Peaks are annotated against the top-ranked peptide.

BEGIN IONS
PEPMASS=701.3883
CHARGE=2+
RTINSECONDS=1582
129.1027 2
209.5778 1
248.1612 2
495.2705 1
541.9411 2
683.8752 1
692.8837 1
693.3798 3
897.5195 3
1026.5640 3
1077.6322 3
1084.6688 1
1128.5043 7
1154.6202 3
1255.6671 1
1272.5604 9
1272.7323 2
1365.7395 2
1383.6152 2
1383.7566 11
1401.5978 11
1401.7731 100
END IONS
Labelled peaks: 129.1027 y1-H2O, 248.1612 y2, 692.8837 p-NH3^2+, 897.5195 b7, 1026.5640 b8, 1154.6202 b9, 1255.6671 b10, 1272.7323 y10, 1401.7731 p
Best hit: ERLKQIEEQTK
Reliability: 90%
Modifications: none; Chemical formula: C59H104N18O21; Precursor error: -0.2 ppm; Matched intensity: 69%; Bonds covered: 5 of 10; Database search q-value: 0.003; Protein match: Moesin (MSN, P26038)

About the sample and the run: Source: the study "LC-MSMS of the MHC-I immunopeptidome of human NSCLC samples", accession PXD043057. Taxonomy: Homo sapiens. The sample: material: lung tumor tissue; clinical group: non-small cell lung carcinoma; extract: MHC class I immunoprecipitation (W6/32), eluted peptides. Digestion protocol: none (no protease). Spectra from orbitrap.